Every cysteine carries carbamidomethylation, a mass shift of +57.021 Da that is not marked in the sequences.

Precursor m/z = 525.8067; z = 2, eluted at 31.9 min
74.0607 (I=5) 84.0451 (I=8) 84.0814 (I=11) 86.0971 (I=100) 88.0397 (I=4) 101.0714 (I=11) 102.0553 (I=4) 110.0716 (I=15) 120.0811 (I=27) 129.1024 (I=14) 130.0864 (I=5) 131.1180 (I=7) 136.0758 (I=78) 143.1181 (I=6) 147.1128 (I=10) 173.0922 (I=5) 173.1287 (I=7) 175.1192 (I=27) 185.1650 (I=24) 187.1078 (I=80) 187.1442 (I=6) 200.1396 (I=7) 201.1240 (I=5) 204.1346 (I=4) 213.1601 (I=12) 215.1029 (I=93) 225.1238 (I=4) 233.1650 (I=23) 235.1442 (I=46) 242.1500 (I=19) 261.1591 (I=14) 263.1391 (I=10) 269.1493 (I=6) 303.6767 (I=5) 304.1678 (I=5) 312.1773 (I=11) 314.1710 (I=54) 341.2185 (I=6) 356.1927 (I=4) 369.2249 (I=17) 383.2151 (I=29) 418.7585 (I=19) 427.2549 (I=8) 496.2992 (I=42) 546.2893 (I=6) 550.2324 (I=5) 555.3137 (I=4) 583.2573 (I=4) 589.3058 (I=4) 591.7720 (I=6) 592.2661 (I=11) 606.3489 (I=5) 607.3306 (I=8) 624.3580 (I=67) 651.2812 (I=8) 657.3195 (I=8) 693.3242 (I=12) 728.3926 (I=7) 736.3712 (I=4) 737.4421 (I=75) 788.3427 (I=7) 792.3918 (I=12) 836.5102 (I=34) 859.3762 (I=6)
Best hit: DVVLQIAHR (secure)
PTMs: none; Chemical formula: C46H79N15O13; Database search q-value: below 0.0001; Measured neutral mass: 1049.599 Da; Stretches of unproven order: D1-V2
Annotation:
74.0607 (I=5)[?] 84.0451 (I=8)[Imm-Q-NH3] 84.0814 (I=11)[?] 86.0971 (I=100)[Imm-L/I] 88.0397 (I=4)[a1] 101.0714 (I=11)[Imm-Q] 102.0553 (I=4)[?] 110.0716 (I=15)[Imm-H] 120.0811 (I=27)[?] 129.1024 (I=14)[?] 130.0864 (I=5)[?] 131.1180 (I=7)[?] 136.0758 (I=78)[?] 143.1181 (I=6)[?] 147.1128 (I=10)[?] 173.0922 (I=5)[?] 173.1287 (I=7)[?] 175.1192 (I=27)[y1] 185.1650 (I=24)[internal VL-CO] 187.1078 (I=80)[a2] 187.1442 (I=6)[?] 200.1396 (I=7)[?] 201.1240 (I=5)[?] 204.1346 (I=4)[?] 213.1601 (I=12)[internal VL] 215.1029 (I=93)[b2] 225.1238 (I=4)[?] 233.1650 (I=23)[?] 235.1442 (I=46)[?] 242.1500 (I=19)[internal LQ] 261.1591 (I=14)[?] 263.1391 (I=10)[?] 269.1493 (I=6)[?] 303.6767 (I=5)[?] 304.1678 (I=5)[y5-NH3²⁺] 312.1773 (I=11)[y2] 314.1710 (I=54)[b3] 341.2185 (I=6)[internal VLQ] 356.1927 (I=4)[?] 369.2249 (I=17)[y6²⁺] 383.2151 (I=29)[y3] 418.7585 (I=19)[y7²⁺] 427.2549 (I=8)[b4] 496.2992 (I=42)[y4] 546.2893 (I=6)[?] 550.2324 (I=5)[?] 555.3137 (I=4)[b5] 583.2573 (I=4)[?] 589.3058 (I=4)[?] 591.7720 (I=6)[?] 592.2661 (I=11)[?] 606.3489 (I=5)[?] 607.3306 (I=8)[y5-NH3] 624.3580 (I=67)[y5] 651.2812 (I=8)[?] 657.3195 (I=8)[?] 693.3242 (I=12)[?] 728.3926 (I=7)[?] 736.3712 (I=4)[?] 737.4421 (I=75)[y6] 788.3427 (I=7)[?] 792.3918 (I=12)[?] 836.5102 (I=34)[y7] 859.3762 (I=6)[?]

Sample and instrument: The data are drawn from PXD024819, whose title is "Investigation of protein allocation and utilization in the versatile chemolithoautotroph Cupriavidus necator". Biological source: Cupriavidus necator H16. The sample: strain: H16 (DSM 428); genome: GCA_000009285.2; material: whole cells; setting: chemostat steady state; medium: minimal medium, ammonium limitation (fructose carbon source); dilution rate: 0.20 per hour. Digested with trypsin. Setup: Q Exactive HF, HCD.